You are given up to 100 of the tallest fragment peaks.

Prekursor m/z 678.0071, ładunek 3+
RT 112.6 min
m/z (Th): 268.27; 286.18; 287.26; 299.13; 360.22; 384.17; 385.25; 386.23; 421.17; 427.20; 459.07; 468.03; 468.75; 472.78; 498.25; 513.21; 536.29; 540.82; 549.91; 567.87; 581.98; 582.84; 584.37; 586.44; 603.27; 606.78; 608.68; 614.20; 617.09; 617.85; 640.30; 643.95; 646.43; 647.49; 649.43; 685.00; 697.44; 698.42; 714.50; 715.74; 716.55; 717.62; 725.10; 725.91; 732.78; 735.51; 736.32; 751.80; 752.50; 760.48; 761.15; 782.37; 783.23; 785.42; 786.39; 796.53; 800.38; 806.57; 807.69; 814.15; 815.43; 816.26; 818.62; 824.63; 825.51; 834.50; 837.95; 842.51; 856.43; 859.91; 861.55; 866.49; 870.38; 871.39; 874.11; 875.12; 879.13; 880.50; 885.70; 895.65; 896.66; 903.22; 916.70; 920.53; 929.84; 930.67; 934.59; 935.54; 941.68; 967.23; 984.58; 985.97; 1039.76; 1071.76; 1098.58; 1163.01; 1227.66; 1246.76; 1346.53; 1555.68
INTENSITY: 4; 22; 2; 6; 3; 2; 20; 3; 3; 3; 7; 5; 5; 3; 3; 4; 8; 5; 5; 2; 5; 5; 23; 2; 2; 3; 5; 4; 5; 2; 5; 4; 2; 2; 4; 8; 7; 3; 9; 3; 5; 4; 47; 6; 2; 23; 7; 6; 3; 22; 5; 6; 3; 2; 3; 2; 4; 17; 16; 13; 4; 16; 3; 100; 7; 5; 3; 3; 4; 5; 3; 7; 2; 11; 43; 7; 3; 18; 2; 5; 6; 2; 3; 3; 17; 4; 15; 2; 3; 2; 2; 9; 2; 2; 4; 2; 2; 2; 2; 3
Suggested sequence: [Formyl]-GSLVQASEANLQAAQDFVR [high]
Modifications: formylation on the N-terminus
Error: -1.3 ppm
Intensity explained: 56%
Bonds covered: 11 of 18
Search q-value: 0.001
Source protein: Inter-alpha-trypsin inhibitor heavy chain H1 (ITIH1, P19827)
Residues: 342-360
Protein's organism: Homo sapiens
Order not shown by the fragments: G1-L3, S7-E8, N10-L11, Q12-A13, A14-Q15, F17-V18
Fragment annotation: 421.17 = y3 +FVR | 536.29 = y4 +D | 735.51 = y6 +AQ | 934.59 = y8 +QA | 617.09 = y11++ +ANL | 725.10 = y13++ +SE | 760.48 = y14++ +A | 824.63 = y15++ +Q | 874.11 = y16++ +V | 286.18 = b3 +[Formyl]-GSL | 385.25 = b4 +V | 513.21 = b5 +Q | 584.37 = b6 +A | 800.38 = b8 +SE | 871.39 = b9 +A | 1098.58 = b11 +NL | 929.84 = b18++ | 816.26 = y15-NH3++ | 782.37 = b8-H2O | 806.57 = y7 or b16++ | 386.23 = b4 M+1 | 736.32 = y6 M+1 | 783.23 = b8-H2O M+1 | 935.54 = y8 M+1

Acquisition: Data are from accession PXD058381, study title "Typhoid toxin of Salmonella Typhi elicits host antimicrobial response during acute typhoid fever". The sample comes from Homo sapiens. Sample details: material: blood plasma, immunodepleted of 14 abundant proteins. The digestion used trypsin. Instrument and fragmentation method: LTQ Orbitrap Elite, CID. Low-resolution MS/MS; allow 0.5 m/z on fragment masses.